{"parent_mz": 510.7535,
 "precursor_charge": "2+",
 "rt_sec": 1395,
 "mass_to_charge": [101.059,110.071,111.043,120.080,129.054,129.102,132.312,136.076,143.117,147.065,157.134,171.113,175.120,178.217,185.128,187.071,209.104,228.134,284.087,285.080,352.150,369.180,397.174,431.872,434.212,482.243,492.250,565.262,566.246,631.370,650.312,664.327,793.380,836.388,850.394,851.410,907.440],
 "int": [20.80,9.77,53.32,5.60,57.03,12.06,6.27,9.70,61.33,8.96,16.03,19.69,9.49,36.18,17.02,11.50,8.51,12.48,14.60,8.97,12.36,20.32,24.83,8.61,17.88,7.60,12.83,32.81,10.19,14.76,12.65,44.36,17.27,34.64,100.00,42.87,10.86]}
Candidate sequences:
#1 AVGEVMAMGR - 99%
Elemental formula: C41H73N13O13S2; Explained intensity: 38%; Bond coverage: 6 of 9
Ions assigned:
ion	m/z
y1	175.120
y4	434.212
y5	565.262
y6	664.327
y7	793.380
y8	850.394
b2	171.113
b3	228.134
a2	143.117

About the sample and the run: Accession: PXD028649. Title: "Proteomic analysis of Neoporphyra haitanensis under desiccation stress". The sample originates from Pyropia haitanensis. The sample: material: thalli; treatment: hydrated (control). Proteolytic enzyme: trypsin. The instrument was Orbitrap Fusion Lumos, and the fragmentation method was HCD.